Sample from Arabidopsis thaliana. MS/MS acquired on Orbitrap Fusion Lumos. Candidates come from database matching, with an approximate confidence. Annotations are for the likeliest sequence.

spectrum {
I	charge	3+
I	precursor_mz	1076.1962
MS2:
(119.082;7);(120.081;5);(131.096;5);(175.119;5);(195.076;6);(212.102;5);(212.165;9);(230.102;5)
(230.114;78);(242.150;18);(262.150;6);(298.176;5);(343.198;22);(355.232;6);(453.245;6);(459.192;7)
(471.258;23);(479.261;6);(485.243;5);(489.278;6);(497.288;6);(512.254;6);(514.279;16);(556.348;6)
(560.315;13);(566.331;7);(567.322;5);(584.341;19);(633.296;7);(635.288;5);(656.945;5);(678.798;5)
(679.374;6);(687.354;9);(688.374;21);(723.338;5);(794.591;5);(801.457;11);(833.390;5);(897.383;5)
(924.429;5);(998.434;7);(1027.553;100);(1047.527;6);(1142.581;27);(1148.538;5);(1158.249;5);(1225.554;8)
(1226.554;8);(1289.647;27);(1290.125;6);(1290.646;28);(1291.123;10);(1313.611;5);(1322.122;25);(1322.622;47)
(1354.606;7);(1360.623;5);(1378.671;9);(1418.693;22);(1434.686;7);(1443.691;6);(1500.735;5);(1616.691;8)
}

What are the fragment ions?
120.081 immonium F | 175.119 y1+ | 212.102 b2-H2O+ | 230.114 b2+ | 242.150 internal QI | 262.150 y2+ | 343.198 b3+ | 355.232 internal IQL | 453.245 b4-H2O+ | 471.258 b4+ | 489.278 y4+ | 514.279 y9++ | 556.348 a5+ | 560.315 y5+ | 566.331 b5-H2O+ | 584.341 b5+ | 635.288 internal PDFM[Oxidation]K | 688.374 y6+ | 801.457 y7+ | 1027.553 y9+ | 1142.581 y10+ | 1289.647 y11+ | 1290.125 y23-CH4SO++ | 1290.646 y11+ isotope | 1313.611 y23-NH3++ | 1322.122 y23++ | 1322.622 y23++ isotope | 1378.671 y24++ | 1418.693 y12+

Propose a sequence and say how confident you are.
TQIQLPDFM[Oxidation]KDFTGGIEFDPEIQALNSR, high

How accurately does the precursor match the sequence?
Calculated m/z 1076.1957 implies an error of +0.5 ppm.

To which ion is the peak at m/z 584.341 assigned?
Identity of m/z 584.341: b5+ - the first 5 residues (TQIQL), charge 1+.

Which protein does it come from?
Splicing factor-like protein 1 (SF1, Q9LU44), residues 137 to 164.

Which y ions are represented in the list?
y1, y2, y4, y5, y6, y7, y9, y10, y11, y12, y23 and y24.